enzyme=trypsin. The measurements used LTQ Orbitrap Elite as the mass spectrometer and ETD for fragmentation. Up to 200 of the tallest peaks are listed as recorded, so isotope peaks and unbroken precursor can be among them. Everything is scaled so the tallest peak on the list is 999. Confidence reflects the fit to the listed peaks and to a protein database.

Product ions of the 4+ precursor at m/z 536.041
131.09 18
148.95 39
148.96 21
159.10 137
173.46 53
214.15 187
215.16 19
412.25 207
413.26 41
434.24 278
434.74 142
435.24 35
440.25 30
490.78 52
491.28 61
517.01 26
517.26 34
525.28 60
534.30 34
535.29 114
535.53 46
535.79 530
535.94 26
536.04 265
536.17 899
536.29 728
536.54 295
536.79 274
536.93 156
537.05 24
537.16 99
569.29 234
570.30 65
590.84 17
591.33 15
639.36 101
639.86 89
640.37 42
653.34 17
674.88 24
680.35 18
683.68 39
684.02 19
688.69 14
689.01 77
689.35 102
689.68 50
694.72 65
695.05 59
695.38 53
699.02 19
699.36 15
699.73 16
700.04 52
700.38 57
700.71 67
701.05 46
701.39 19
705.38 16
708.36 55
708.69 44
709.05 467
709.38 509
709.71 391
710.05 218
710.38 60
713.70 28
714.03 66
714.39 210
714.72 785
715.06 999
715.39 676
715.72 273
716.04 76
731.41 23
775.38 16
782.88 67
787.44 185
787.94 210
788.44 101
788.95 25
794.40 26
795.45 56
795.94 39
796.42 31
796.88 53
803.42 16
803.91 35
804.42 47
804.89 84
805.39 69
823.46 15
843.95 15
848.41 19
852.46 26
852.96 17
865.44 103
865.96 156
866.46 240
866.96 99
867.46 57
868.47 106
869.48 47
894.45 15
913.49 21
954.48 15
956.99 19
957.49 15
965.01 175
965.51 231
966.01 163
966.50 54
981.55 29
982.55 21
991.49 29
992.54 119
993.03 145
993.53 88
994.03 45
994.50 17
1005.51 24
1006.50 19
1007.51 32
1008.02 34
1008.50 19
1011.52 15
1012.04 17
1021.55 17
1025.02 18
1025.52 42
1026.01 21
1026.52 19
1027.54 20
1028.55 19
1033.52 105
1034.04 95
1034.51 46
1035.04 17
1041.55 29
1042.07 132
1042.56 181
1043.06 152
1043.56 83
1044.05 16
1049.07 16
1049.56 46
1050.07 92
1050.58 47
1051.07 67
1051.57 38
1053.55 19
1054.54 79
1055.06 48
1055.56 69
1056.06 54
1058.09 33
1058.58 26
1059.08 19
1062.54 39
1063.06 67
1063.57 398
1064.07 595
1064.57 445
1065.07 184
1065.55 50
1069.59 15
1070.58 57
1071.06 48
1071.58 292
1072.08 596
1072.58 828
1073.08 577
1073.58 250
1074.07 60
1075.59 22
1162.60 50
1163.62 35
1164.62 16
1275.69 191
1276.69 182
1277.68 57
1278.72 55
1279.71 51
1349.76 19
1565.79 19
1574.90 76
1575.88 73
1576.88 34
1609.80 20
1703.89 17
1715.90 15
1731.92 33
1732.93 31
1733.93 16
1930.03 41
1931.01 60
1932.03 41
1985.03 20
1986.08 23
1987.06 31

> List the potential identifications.
1. VPEPEQPALPSLDPSRRPR (very high, 99%)

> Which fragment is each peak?
159.10 [z1 +R] | 412.25 [z3 +RP] | 434.24 [z7^2] | 490.78 [z8^2 +L] | 534.30 [z9^2 +S] | 639.36 [z11^2 +LP] | 674.88 [z12^2 +A] | 787.44 [z14^2 +QP] | 965.01 [z17^2 +EPE] | 214.15 [c2 +VP] | 440.25 [c4 +EP] | 569.29 [c5 +E] | 794.40 [c7 +QP] | 865.44 [c8 +A] | 1162.60 [c11 +LPS] | 1275.69 [c12 +L] | 865.96 [c16^2] | 992.54 [c18^2 +RP] | 413.26 [z3+H] | 868.47 [z7+H] | 981.55 [z8+H] | 1278.72 [z11+H] | 1349.76 [z12+H] | 536.04 [p^4] | 714.39 [p^3] | 215.16 [c2 iso1] | 434.74 [z7^2 iso1] | 435.24 [z7^2 iso2] | 491.28 [z8^2 iso1] | 570.30 [c5 iso1] | 639.86 [z11^2 iso1] | 640.37 [z11^2 iso2] | 787.94 [z14^2 iso1] | 788.44 [z14^2 iso2] | 788.95 [z14^2 iso3] | 866.46 [c16^2 iso1] | 866.96 [c16^2 iso2] | 867.46 [c16^2 iso3] | 869.48 [z7+H iso1] | 965.51 [z17^2 iso1] | 966.01 [z17^2 iso2] | 966.50 [z17^2 iso3] | 982.55 [z8+H iso1] | 993.03 [c18^2 iso1] | 993.53 [c18^2 iso2] | 994.03 [c18^2 iso3] | 1276.69 [c12 iso1]

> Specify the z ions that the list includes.
z1, z3, z7, z8, z9, z11, z12, z14 and z17.

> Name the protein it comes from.
Protein phosphatase 1 regulatory subunit 12C (Ppp1r12c, Q3UMT1), residues 578 to 596.

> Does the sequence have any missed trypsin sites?
1 in total, after R16.

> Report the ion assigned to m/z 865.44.
The peak at m/z 865.44 comes from c8, that is, the first 8 residues (VPEPEQPA), charge 1+.